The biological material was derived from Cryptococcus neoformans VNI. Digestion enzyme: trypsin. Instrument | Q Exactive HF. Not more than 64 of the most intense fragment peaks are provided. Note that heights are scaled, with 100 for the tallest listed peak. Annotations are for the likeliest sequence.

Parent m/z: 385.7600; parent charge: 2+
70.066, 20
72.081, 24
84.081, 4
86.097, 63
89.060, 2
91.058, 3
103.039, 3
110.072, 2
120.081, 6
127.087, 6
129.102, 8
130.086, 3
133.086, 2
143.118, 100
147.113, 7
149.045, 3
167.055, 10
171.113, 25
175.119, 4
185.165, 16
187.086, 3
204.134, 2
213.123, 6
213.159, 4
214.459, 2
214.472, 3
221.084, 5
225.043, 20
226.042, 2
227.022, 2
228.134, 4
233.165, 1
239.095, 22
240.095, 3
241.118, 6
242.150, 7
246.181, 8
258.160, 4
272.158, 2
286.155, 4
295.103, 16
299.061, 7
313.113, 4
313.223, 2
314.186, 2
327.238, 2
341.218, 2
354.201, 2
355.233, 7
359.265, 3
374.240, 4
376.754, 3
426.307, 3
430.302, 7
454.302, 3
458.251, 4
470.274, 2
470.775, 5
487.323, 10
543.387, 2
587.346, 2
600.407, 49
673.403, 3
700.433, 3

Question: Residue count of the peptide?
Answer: Number of residues: 8.

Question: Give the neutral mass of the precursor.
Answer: M = (m/z − 1.00728) × 2 = 769.505 Da.

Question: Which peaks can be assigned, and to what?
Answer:
72.081	immonium V
84.081	immonium K-NH3
86.097	immonium L/I
129.102	y1-H2O
130.086	y1-NH3
143.118	a2
147.113	y1
171.113	b2
185.165	internal LV-CO
213.159	internal LV
228.134	b3
242.150	internal GLA
246.181	y2
313.223	a4
341.218	b4
355.233	internal LGLA
359.265	y3
376.754	precursor-H2O²⁺
430.302	y4
543.387	y5
600.407	y6

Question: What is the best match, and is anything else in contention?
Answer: GLGLALVK
Assignment confidence: secure
Lower-ranked matches: none